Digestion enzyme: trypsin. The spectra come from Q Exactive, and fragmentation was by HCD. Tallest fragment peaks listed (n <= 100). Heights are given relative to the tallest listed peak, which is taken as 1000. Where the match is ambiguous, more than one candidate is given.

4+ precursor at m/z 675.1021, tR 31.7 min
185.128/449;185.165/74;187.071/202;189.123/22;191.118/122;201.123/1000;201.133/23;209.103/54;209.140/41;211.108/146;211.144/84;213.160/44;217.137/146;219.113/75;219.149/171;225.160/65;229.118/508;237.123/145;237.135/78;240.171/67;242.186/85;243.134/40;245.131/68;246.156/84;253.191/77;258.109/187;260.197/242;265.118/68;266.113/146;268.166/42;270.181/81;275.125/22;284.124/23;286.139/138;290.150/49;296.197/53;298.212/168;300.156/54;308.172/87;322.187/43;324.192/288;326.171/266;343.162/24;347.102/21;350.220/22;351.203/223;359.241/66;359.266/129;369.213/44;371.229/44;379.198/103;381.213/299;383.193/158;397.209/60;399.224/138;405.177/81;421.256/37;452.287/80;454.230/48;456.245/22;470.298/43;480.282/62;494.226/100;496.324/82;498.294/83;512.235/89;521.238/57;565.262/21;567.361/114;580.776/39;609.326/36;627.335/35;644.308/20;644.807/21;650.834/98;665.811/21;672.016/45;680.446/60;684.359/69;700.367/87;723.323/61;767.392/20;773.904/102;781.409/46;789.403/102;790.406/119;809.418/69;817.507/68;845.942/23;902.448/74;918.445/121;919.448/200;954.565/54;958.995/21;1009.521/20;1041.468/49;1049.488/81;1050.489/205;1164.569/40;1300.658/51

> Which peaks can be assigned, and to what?
260.20 → y2 +IK
359.27 → y3 +V
496.32 → y4 +H
567.36 → y5 +A
680.45 → y6 +I
817.51 → y7 +H
954.57 → y8 +H
1300.66 → y11 +CQD
650.83 → y11++
700.37 → y12++ +V
773.90 → y13++ +F
809.42 → y14++ +A
902.45 → y16++ +DA
959.00 → y17++ +I
672.02 → y18+++ +P
229.12 → b2 +EV
399.22 → b4 +LG
498.29 → b5 +V
627.34 → b6 +E
684.36 → b7 +G
781.41 → b8 +P
1009.52 → b10 +ID
242.19 → y2-H2O
211.11 → b2-H2O
324.19 → b3-H2O
381.21 → b4-H2O
480.28 → b5-H2O
609.33 → b6-H2O
201.12 → a2
371.23 → a4
470.30 → a5
258.11 → int(DAA)
266.11 → int(EGP-H2O)
268.17 → int(GPI)
270.18 → int(VLG)
284.12 → int(EGP)
286.14 → int(GVE)
290.15 → int(AAF)
300.16 → int(IDA)
308.17 → int(AHV)
322.19 → int(HIA)
326.17 → int(PID)
343.16 → int(GVEG)
347.10 → int(CQD)
350.22 → int(HVI)
383.19 → int(VEGP)
397.21 → int(EGPI)
405.18 → int(DAAF)
421.26 → int(IAHV)

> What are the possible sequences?
EVLGVEGPIDAAFVCQDHHIAHVIK
Confidence: confident

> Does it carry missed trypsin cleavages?
It has none.

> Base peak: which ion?
m/z: 201.123 | Ion: a2 | Description: the first 2 residues (EV), charge 1+, minus CO

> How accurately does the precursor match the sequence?
+1.8 ppm, based on a calculated m/z of 675.1009.